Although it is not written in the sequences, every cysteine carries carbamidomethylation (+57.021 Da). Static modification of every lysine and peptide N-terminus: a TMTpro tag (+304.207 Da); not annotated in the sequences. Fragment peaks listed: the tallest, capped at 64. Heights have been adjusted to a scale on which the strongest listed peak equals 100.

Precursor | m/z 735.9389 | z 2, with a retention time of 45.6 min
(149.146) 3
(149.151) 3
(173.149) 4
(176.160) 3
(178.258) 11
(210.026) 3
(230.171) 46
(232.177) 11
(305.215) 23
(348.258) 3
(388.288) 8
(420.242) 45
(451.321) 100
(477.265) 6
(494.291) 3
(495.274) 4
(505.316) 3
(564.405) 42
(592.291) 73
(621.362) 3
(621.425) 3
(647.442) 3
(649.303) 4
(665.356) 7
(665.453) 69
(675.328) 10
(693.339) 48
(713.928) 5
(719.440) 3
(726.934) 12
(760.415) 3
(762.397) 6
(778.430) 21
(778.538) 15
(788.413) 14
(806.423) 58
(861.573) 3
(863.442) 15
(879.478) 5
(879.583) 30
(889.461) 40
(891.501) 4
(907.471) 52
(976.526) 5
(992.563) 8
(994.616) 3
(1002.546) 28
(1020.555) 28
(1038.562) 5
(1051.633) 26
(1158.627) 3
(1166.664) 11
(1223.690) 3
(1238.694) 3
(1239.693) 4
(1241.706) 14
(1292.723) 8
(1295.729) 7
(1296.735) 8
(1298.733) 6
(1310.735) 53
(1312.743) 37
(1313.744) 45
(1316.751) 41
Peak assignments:
y1: 451.321
y2: 564.405
y3: 665.453
y4: 778.538
y5: 879.583
y6: 994.616
y7: 1051.633
b1: 420.242
b2: 477.265
b3: 592.291
b4: 693.339
b5: 806.423
b6: 907.471
b7: 1020.555
y3-H2O: 647.442
y5-H2O: 861.573
b4-H2O: 675.328
b5-H2O: 788.413
b6-H2O: 889.461
b7-H2O: 1002.546
a5: 778.430
a6: 879.478
a7: 992.563
p-H2O(2+): 726.934
whole tag: 305.215
Peptide call: N[Deamidated]GDTITIK, 0.99
Chemical formula: C52[13C]14H113N11[15N]4O21
Theoretical neutral mass: 1469.8587 Da
Mass error: +3.1 ppm
Bonds covered: 7 of 7
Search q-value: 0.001
Source protein: Fatty acid-binding protein, heart (Fabp3, P11404)
Position in protein: 46-53
Species: Mus musculus
Stretches of unproven order: none

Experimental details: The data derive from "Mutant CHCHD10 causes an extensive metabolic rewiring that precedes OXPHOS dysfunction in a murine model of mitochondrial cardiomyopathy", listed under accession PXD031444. The sample originates from Mus musculus. Sample conditions: material: heart. The peptides result from digestion with trypsin. MS instrument: Orbitrap Fusion Lumos | fragmentation: HCD.